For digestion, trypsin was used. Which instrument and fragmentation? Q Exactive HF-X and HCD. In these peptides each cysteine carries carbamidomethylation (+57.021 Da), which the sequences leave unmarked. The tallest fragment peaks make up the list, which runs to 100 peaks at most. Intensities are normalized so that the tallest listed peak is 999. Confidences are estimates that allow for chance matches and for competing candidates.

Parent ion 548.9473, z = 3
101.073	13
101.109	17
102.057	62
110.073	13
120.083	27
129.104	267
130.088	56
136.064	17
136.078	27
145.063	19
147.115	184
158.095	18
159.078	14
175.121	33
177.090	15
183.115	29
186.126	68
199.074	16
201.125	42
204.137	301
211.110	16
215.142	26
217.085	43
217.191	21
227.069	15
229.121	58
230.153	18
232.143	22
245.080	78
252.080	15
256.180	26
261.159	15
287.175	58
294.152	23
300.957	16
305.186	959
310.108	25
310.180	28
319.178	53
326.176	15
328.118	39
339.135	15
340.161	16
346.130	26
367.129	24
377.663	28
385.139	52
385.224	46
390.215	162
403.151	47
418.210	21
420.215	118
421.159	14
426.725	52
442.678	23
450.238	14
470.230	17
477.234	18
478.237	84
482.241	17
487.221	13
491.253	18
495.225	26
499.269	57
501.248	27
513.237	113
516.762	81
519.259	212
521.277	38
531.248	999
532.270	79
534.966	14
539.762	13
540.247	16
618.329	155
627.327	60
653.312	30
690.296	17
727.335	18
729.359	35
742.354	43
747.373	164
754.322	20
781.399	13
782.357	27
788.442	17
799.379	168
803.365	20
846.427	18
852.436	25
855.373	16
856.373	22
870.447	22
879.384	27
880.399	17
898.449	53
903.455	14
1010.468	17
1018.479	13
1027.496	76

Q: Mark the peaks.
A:
| m/z | ion |
|---|---|
| 101.073 | imm. Q |
| 102.057 | imm. E |
| 158.095 | y1-NH3 |
| 175.121 | y1 |
| 232.143 | y2 |
| 256.180 | b2 |
| 319.178 | y3 |
| 385.224 | b3 |
| 390.215 | y4 |
| 482.241 | b4-NH3 |
| 499.269 | b4 |
| 501.248 | y5-H2O |
| 519.259 | y5 |
| 618.329 | y6 |
| 627.327 | b5 |
| 727.335 | b14-NH3++ |
| 729.359 | y7-H2O |
| 742.354 | b6 |
| 747.373 | y7 |
| 782.357 | b7-NH3 |
| 799.379 | b7 |
| 898.449 | b8 |
| 1010.468 | b9-NH3 |
| 1027.496 | b9 |

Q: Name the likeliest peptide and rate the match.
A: RVENQN[+0.9840]GVEVEASGR
Est. probability: 99%

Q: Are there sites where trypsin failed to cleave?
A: 1 missed: after R1.

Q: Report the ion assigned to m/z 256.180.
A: It is b2 at m/z 256.180: the first 2 residues (RV), charge 1+.

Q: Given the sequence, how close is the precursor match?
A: Calculation gives m/z 548.9361, hence an error of +20.5 ppm.